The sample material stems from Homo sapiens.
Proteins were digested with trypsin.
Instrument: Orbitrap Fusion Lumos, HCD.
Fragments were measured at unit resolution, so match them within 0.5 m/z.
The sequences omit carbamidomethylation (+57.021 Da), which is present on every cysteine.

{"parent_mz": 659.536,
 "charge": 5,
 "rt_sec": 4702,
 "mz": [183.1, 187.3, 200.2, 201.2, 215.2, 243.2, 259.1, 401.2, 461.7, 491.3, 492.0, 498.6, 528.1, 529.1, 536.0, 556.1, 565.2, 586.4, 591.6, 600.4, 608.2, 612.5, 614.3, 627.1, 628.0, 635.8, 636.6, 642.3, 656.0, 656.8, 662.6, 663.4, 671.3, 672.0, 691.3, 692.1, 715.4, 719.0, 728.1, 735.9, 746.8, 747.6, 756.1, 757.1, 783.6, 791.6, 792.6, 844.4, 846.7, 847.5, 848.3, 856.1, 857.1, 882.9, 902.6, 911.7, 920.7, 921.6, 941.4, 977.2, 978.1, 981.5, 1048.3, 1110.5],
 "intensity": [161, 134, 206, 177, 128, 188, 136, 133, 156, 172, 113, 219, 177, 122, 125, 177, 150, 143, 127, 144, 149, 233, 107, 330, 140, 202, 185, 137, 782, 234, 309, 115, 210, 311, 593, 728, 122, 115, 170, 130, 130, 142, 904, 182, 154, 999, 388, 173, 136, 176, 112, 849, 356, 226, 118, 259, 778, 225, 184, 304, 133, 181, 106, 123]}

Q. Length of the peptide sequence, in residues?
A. It contains 29 residues.

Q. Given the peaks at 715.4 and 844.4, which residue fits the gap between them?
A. That is a gap of 129.0, so it matches glutamate (E) (residue mass 129.0).

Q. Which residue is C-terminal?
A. Arginine, i.e. R.

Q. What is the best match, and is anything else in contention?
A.
* QVEQEKSELQAALEEAEASLEHEEGKILR | near certain, 99%

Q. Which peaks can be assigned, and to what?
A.
401.2 → y3
586.4 → y5
715.4 → y6
844.4 → y7
981.5 → y8
491.3 → y8++
1110.5 → y9
556.1 → y9++
612.5 → y10++
691.3 → y12++
756.1 → y13++
791.6 → y14++
528.1 → y14+++
856.1 → y15++
920.7 → y16++
977.2 → y17++
1048.3 → y19++
614.3 → b5
600.4 → b10++
635.8 → b11++
671.3 → b12++
728.1 → b13++
941.4 → b8-NH3
200.2 → a2

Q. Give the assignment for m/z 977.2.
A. The peak at m/z 977.2 is assigned to y17++, which represents the last 17 residues (LEEAEASLEHEEGKILR), charge 2+.

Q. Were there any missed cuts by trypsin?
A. Yes; the enzyme missed 2, after K6 and K26.

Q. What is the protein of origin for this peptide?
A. Myosin-1 (MYH1, P12882), residues 1536 to 1564.

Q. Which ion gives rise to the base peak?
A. m/z: 791.6 | Ion: y14++ | Description: the last 14 residues (AEASLEHEEGKILR), charge 2+